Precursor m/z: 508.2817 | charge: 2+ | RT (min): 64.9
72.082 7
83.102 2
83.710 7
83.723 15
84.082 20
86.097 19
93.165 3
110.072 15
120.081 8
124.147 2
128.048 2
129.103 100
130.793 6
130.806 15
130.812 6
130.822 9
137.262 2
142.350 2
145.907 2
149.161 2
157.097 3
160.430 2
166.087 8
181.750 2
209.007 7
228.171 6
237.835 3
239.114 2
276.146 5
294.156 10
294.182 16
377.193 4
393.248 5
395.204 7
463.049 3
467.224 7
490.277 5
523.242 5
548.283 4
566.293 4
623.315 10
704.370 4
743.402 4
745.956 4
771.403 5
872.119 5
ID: GVHTIDVKF
P(correct): 99%
Modified residues: none
Theoretical neutral mass: 1014.5498 Da
Mass error: -1.0 ppm
Cleavages seen: 6 of 8
Species: Homo sapiens
Order not fixed by the main ion series: G1-V2, I5-D6
What each peak is:
166.09,y1
294.18,y2
393.25,y3
157.10,b2
294.16,b3
395.20,b4
623.32,b6
276.15,b3-H2O
377.19,b4-H2O
490.28,b5-H2O
704.37,b7-H2O
129.10,a2
228.17,internal VK
239.11,internal HT
467.22,internal HTID
72.08,imm. V
84.08,imm. K-NH3
86.10,imm. L/I
110.07,imm. H
120.08,imm. F

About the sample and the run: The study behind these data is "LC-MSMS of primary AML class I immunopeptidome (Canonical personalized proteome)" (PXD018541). Organism: Homo sapiens. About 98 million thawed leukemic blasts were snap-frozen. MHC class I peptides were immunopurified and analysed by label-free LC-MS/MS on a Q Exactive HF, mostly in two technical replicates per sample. Sample conditions: material: leukemic blasts; clinical group: acute myeloid leukemia; extract: MHC class I peptides. Measurement was carried out with no protease digestion. Note that the instrument was Q Exactive HF.